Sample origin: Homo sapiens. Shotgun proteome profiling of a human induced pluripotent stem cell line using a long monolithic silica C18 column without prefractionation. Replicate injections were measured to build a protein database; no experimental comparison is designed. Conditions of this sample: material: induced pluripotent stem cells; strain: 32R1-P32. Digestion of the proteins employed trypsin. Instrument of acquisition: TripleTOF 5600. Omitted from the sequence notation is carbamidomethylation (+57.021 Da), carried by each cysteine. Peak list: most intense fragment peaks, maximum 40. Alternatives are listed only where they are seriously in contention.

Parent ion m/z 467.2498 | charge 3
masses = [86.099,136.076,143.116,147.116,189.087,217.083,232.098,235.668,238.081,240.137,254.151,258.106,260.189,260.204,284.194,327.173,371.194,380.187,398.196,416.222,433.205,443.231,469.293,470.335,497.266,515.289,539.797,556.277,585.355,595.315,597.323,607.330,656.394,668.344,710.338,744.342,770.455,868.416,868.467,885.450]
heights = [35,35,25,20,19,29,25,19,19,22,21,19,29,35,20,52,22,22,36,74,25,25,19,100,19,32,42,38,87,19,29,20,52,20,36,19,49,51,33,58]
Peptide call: SGSLAVDNADPILK - 0.90
From protein: Glycogen debranching enzyme (AGL, P35573)
Location: 876-889
Neutral mass: 1398.728 Da
Residues whose order the peaks leave open: S1-A5, P11-K14
Marked peaks:
86.10  imm L/I
235.67  y4++
284.19  internal LAV
398.20  b5-H2O
416.22  b5
443.23  y8++
470.34  y4
497.27  b6-H2O
515.29  b6
585.36  y5
656.39  y6
744.34  b8
770.46  y7
885.45  y8